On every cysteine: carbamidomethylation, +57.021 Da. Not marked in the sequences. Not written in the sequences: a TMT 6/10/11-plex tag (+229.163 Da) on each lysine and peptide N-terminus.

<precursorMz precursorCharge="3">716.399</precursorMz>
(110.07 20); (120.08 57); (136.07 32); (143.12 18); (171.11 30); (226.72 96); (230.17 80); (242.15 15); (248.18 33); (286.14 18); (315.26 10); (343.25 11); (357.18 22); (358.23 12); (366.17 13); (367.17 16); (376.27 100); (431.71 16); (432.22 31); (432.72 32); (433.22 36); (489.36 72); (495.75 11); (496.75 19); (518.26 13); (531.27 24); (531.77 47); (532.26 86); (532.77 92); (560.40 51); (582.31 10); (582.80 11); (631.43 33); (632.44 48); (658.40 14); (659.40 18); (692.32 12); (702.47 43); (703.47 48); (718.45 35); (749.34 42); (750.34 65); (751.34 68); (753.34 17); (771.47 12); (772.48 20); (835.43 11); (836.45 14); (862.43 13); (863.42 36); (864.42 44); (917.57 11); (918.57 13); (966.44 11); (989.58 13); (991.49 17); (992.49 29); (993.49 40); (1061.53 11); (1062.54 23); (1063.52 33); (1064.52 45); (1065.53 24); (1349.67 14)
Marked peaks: 376.27 [y1 +K]; 489.36 [y2 +I]; 560.40 [y3 +A]; 631.43 [y4 +A]; 702.47 [y5 +A]; 358.23 [b1 +Q]; 518.26 [b2 +C]; 692.32 [b4 +SS]; 749.34 [b5 +G]; 862.43 [b6 +L]; 1061.53 [b8 +QA]; 230.17 [cleaved tag]
Shortlist:
#1 QCSSGLQAVADVAAAIK (near certain, 99%)
Chemical formula: C86[13C]8H161N23[15N]2O29S; Theoretical neutral mass: 2146.1822 Da; Matched intensity: 24%; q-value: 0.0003; Precursor neutral mass: 2146.175 Da; Residues the ladder does not order: Q7-A8, V9-V12

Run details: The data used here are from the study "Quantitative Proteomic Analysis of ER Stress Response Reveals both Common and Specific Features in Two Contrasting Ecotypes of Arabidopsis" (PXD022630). The origin of the sample is Arabidopsis thaliana. Conditions of this sample: material: whole seedlings. Digestion protease: trypsin. These are HCD spectra acquired on Q Exactive.